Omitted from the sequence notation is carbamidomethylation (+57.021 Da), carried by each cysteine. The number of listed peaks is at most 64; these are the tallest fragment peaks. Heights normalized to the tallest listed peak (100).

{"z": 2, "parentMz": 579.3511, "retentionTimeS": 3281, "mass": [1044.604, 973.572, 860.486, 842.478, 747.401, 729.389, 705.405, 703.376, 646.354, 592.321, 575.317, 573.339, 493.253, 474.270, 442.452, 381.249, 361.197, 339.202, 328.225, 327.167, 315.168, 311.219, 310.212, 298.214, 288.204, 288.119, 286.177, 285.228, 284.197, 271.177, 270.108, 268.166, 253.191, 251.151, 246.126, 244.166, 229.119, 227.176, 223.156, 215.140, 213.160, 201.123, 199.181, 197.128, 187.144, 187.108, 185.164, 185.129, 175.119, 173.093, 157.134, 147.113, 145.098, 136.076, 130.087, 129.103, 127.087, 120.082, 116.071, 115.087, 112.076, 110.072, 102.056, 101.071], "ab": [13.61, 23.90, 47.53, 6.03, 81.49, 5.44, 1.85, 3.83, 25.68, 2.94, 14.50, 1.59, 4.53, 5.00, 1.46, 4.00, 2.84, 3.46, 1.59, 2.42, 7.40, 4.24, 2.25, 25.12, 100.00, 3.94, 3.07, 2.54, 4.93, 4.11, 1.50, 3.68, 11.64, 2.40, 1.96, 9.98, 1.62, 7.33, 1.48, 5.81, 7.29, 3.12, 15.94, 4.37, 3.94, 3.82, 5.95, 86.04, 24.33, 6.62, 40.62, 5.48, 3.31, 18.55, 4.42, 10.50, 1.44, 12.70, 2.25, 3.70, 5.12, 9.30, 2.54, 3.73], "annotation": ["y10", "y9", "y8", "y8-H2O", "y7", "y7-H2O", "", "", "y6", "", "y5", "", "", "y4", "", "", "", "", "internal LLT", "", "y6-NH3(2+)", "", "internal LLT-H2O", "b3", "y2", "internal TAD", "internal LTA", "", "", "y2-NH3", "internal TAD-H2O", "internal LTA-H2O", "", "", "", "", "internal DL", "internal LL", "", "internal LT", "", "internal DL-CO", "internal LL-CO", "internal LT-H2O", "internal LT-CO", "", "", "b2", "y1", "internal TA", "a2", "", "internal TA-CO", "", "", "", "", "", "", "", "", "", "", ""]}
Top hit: IALLTATADLR
Conf.: 99%
PTMs: none; Elemental formula: C51H92N14O16; Precursor error: +5.2 ppm; Bonds covered: 9 of 10; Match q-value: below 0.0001; Protein match: Uncharacterized protein (FUT82_16415, A0A0B7GZK3); Protein positions: 430-440; Precursor neutral mass: 1156.688 Da; Order taken from the database: A8-D9

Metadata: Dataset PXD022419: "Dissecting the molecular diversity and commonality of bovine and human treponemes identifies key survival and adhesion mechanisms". The sample: material: cell pellet. Proteins were subjected to digestion with trypsin. Which instrument? Q Exactive.